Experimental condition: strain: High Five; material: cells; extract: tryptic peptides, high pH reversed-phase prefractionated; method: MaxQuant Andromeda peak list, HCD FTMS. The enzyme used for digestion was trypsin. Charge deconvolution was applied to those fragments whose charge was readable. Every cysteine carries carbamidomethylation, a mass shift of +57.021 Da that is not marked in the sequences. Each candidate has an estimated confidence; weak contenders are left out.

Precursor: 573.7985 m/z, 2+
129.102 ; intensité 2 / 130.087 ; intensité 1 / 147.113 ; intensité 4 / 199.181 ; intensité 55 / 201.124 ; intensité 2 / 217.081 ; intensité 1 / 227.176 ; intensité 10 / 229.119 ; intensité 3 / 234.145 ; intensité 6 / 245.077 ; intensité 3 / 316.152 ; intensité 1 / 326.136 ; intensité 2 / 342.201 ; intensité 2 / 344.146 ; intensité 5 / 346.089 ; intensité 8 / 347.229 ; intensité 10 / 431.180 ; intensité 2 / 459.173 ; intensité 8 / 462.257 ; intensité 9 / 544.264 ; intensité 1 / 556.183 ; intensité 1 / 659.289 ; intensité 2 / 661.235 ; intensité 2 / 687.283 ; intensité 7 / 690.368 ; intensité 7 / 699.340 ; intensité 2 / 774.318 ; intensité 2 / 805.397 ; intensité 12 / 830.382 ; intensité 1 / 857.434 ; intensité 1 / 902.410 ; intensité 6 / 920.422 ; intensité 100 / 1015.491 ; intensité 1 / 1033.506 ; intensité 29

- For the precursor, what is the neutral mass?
  1145.582 Da, obtained as 2 × (m/z − 1.00728).

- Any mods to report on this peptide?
  No modification to report.

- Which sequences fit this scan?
  IIDDDIDLSK (99%)

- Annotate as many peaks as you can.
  {"y(8)": 920.422, "a(2)": 199.181, "y(9)": 1033.506, "y(7)": 805.397, "b(2)": 227.176, "y(3)": 347.229, "y(4)": 462.257, "int. DDD": 346.089, "int. IDDD": 459.173, "y(6)": 690.368, "y(8)-H2O": 902.410, "y(2)": 234.145, "int. IDD": 344.146, "y(1)": 147.113, "int. ID": 229.119, "b(3)": 342.201, "int. LS": 201.124, "y(1)-H2O": 129.102, "int. DLS": 316.152, "y(9)-H2O": 1015.491, "y(1)-NH3": 130.087}

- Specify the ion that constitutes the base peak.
  Peak m/z 920.422 -> y(8): the last 8 residues (DDDIDLSK), charge 1+.